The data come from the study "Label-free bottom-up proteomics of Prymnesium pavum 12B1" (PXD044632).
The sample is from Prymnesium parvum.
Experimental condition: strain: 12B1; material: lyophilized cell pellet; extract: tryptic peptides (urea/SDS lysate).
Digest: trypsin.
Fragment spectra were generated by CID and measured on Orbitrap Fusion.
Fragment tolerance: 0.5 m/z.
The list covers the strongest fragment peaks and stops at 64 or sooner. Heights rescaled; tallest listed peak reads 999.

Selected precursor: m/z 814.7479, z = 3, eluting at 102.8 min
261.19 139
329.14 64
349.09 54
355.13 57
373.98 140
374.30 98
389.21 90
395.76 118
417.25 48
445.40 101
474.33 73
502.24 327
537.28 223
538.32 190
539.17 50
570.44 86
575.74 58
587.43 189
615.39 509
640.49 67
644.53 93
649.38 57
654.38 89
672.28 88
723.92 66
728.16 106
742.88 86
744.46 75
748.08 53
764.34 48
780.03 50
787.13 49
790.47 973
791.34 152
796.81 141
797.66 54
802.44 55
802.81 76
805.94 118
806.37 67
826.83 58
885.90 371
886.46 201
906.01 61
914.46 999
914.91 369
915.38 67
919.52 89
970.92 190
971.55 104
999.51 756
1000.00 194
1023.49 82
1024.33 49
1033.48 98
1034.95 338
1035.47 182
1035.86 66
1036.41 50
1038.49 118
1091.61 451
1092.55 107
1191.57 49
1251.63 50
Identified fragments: 349.09 = y(3) +SSR, 790.47 = y(8), 395.76 = y(8)++, 919.52 = y(9) +E, 1033.48 = y(10) +N, 1251.63 = y(12) +AF, 780.03 = y(15)++ +GHI, 885.90 = y(17)++ +PD, 914.46 = y(18)++ +G, 970.92 = y(19)++ +I, 999.51 = y(20)++ +G, 1034.95 = y(21)++ +A, 1091.61 = y(22)++ +L, 728.16 = y(22)+++, 261.19 = b(2) +LF, 374.30 = b(3) +L, 445.40 = b(4) +A, 502.24 = b(5) +G, 615.39 = b(6) +I, 672.28 = b(7) +G, 1191.57 = b(12), 826.83 = b(16)++, 654.38 = b(7)-H2O, 1038.49 = b(21)-H2O++, 417.25 = a(4), 474.33 = a(5), 587.43 = b(12)-H2O++ or a(6), 791.34 = y(8) isotope
Putative peptide: LFLAGIGPDGHIAFNEPGSSLSSR 99%
Modified residues: none | Calculated mass: 2441.2339 Da | Matched intensity: 65% | Backbone bonds with an ion: 12 of 23 | From protein: Glucosamine-6-phosphate isomerase (AB1Y20_000074, A0AB34K5C1) | Position in protein: 133-156